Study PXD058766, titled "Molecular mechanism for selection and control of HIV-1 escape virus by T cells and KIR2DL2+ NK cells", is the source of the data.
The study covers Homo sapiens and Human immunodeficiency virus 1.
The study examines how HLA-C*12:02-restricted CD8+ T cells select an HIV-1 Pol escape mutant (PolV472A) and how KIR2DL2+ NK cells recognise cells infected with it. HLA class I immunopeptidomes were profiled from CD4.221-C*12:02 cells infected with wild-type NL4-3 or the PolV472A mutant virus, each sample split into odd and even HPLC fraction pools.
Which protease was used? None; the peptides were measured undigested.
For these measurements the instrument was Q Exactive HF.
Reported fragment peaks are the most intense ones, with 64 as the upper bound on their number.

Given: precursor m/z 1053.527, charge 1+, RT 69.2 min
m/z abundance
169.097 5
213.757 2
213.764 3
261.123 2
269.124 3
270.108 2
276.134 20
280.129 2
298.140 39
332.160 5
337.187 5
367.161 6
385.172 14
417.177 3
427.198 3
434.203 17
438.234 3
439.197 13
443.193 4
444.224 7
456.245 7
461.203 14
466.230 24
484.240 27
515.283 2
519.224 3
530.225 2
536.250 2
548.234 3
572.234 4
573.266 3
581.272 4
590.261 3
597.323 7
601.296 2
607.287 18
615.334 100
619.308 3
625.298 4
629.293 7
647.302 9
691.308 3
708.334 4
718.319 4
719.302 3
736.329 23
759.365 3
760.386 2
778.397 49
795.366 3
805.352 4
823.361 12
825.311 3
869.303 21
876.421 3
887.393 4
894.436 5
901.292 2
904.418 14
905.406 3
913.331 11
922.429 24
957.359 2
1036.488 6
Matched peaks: 615.334 -> y6, 778.397 -> y7, 276.134 -> b2, 439.197 -> b3, 536.250 -> b4, 607.287 -> b5, 736.329 -> b6, 823.361 -> b7, 922.429 -> b8, 597.323 -> y6-H2O, 760.386 -> y7-H2O, 519.224 -> b4-NH3, 590.261 -> b5-NH3, 718.319 -> b6-H2O, 719.302 -> b6-NH3, 805.352 -> b7-H2O, 904.418 -> b8-H2O, 905.406 -> b8-NH3, 708.334 -> a6, 795.366 -> a7, 894.436 -> a8, 1036.488 -> prec-NH3, 169.097 -> PA internal, 261.123 -> YP internal, 280.129 -> PAE-H2O internal, 298.140 -> PAE internal, 332.160 -> YPA internal, 385.172 -> PAES internal, 461.203 -> YPAE internal, 484.240 -> PAESV internal
Match: FQYPAESVL (prob. 0.99)
Chemical formula: C50H72N10O15
Calculated mass: 1052.5179 Da
Matched intensity: 70%
Cleavages seen: 7 of 8
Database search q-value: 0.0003
From protein: NAD(P)H dehydrogenase [quinone] 1 (NQO1, P15559)
Protein's organism: Homo sapiens
Neutral mass: 1052.520 Da